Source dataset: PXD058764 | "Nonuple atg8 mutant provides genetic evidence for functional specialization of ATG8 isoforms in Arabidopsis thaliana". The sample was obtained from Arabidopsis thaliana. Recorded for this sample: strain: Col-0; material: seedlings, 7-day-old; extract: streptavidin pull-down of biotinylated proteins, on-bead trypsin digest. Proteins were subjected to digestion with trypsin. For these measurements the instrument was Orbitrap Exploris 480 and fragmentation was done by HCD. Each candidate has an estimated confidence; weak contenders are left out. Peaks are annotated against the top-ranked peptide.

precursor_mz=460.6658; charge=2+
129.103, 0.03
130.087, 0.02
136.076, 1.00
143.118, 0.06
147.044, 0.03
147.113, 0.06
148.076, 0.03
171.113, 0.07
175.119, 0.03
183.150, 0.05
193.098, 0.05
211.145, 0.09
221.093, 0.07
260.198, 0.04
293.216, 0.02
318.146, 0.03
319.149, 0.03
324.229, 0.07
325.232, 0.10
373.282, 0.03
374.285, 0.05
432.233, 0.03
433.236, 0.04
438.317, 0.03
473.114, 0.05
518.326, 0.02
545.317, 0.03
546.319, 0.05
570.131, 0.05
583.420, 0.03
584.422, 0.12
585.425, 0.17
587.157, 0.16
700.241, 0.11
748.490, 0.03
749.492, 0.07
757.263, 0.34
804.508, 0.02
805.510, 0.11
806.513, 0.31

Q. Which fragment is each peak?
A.
ion	m/z
Y immonium	136.076
GL-CO internal	143.118
GL internal	171.113
y1	175.119
a2	193.098
b2	221.093
y3	473.114
y4-NH3	570.131
y4	587.157
y5	700.241
y6	757.263

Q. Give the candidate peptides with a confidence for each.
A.
#1 YGLNC(+45.99)C(+45.99)R, 99%